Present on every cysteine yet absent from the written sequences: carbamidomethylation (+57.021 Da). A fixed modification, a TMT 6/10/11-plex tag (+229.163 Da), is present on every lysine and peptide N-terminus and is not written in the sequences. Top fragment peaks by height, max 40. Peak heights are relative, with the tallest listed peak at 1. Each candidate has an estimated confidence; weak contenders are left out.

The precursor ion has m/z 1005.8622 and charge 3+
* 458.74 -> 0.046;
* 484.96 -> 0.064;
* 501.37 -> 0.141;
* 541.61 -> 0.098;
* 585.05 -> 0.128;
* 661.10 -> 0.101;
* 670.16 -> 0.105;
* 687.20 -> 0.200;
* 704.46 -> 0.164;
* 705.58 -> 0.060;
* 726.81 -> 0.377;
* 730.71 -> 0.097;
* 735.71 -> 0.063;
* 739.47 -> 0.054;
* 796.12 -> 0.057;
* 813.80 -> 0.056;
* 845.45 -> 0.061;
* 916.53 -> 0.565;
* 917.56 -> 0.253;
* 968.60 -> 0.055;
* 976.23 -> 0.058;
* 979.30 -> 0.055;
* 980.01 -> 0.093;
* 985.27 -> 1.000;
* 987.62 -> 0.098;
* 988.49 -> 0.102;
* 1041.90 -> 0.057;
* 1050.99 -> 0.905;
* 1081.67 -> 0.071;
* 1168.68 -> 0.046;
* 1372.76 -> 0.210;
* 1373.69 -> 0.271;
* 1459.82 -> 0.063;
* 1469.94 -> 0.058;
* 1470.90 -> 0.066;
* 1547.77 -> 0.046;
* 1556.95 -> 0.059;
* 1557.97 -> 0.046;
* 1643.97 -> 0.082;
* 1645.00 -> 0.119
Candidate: SAIPEQIISSTLSSPSSNAPDPCAK (90%)
Modified residues: only the fixed ones; Theoretical neutral mass: 3014.5636 Da; Precursor error: +0.4 ppm; Explained intensity: 64%; Cleavages seen: 10 of 24; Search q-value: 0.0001; Neutral mass: 3014.565 Da
Peak labels: {"b19++": 1050.99, "y6": 916.53, "b12-H2O++": 726.81, "y6 iso1": 917.56, "y11": 1372.76, "y11++": 687.20, "y4": 704.46, "b3": 501.37, "b9++": 585.05, "y7": 987.62, "b8++": 541.61, "y12++": 730.71, "b14": 1643.97, "b8": 1081.67, "b12 iso1": 1470.90, "b7++": 484.96, "y12": 1459.82, "b12++": 735.71, "y4 iso1": 705.58, "b13": 1556.95, "b12": 1469.94, "b7": 968.60, "b9": 1168.68, "b13 iso1": 1557.97, "y6++": 458.74}

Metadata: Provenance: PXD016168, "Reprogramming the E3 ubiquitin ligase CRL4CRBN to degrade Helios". Sample: Homo sapiens. Experimental condition: run type: fraction series; strain: Jurkat; material: cells; health: T-cell acute lymphoblastic leukemia cell line; time: 4 hours; tmt channels: vehicle (DMSO) x3, ALV1 1 µM, ALV2 1 µM; fraction: 21. The enzyme used for digestion was trypsin. Fragmentation by CID; spectra measured on Orbitrap Fusion Lumos. Fragments were measured at unit resolution, so match them within 0.5 m/z.